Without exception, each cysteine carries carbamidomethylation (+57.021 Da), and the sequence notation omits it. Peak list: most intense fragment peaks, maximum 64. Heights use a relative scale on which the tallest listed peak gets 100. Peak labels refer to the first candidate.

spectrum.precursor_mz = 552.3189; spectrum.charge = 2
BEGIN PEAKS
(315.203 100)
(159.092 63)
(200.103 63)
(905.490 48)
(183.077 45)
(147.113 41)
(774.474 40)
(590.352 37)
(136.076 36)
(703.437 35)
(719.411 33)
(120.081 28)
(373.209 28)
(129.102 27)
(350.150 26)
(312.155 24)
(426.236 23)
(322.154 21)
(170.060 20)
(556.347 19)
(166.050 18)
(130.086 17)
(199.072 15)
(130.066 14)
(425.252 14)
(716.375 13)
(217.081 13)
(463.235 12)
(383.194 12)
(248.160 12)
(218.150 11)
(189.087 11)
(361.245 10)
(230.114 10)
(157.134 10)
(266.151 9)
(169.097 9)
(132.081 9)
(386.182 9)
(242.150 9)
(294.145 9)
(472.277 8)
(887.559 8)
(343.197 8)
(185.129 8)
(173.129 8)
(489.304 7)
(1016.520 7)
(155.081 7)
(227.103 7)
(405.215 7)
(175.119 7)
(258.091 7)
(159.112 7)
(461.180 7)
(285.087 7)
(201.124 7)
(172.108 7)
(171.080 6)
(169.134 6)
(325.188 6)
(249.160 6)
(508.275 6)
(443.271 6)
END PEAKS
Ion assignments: y1 = 147.113, y2 = 248.160, y3 = 361.245, y4 = 489.304, y5 = 590.352, y6 = 703.437, y7 = 774.474, y8 = 887.559, b2 = 217.081, y1-H2O = 129.102, y1-NH3 = 130.086, y4-NH3 = 472.277, b2-H2O = 199.072, b3-H2O = 312.155, b4-H2O = 383.194, a2 = 189.087, internal LTQ-H2O = 325.188, internal LTQ = 343.197
ID: ESLALTQLTK, 99%
Modifications: none
Formula: C48H86N12O17
Calculated monoisotopic mass: 1102.6234 Da
Share of listed intensity explained: 29%
Neutral mass: 1102.623 Da
Residues whose order the peaks leave open: E1-S2
Probably co-isolated: AQWYLQPAK/2 at m/z 552.79, with b2 = 200.103, y2 = 218.150, y3 = 315.203, b3 = 386.182, y5 = 556.347, y6 = 719.411, y7 = 905.490

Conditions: Sample origin: Bombyx mori. For digestion, trypsin was used. How were the spectra acquired? On Orbitrap Exploris 480, using HCD.